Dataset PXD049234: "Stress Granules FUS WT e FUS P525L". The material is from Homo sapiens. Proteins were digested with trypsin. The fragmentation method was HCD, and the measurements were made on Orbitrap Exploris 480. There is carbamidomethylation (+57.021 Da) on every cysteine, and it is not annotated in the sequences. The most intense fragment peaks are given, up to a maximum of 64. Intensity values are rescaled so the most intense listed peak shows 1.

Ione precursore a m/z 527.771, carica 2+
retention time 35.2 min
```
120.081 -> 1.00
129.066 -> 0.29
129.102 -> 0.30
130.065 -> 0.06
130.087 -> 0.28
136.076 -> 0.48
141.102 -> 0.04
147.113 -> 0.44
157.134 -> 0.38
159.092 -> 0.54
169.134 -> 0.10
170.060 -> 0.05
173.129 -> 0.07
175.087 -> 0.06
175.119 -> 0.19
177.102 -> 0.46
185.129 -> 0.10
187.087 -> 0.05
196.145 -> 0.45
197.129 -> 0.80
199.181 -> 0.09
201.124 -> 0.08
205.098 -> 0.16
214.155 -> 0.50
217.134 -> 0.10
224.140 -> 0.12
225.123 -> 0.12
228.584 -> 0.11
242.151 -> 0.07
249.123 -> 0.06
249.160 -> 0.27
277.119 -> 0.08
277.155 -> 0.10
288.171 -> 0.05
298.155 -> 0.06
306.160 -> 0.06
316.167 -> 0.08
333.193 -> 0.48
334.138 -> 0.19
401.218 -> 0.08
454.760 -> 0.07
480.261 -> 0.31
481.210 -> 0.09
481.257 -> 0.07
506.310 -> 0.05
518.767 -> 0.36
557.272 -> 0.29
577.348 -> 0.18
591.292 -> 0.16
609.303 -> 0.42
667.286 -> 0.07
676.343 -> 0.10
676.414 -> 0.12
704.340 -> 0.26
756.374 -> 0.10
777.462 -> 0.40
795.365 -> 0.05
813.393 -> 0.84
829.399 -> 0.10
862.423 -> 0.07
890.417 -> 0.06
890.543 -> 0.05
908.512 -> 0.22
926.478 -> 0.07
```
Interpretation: QIGFEFWK (confidence 0.99)
Mods: none
Chemical formula: C53H71N11O12
Monoisotopic mass: 1053.5284 Da
Share of listed intensity explained: 58%
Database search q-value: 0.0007
Specificity: one end was not made by the enzyme
Order taken from the database: none
Fragment annotation:
120.081 → imm. F
813.393 → y6
159.092 → imm. W
214.155 → a2
333.193 → y2
177.102 → int(GF-CO)
147.113 → y1
609.303 → y4
518.767 → parent-H2O++
480.261 → y3
129.102 → y1-H2O
557.272 → b5-H2O
130.087 → y1-NH3
704.340 → b6-H2O
334.138 → int(GFE)
205.098 → int(GF)
591.292 → y4-H2O
224.140 → b2-H2O
225.123 → b2-NH3
756.374 → y5
481.210 → int(GFEF)
277.119 → int(FE)
316.167 → y2-NH3
242.151 → b2
926.478 → y7
249.123 → int(FE-CO)
890.417 → b7-H2O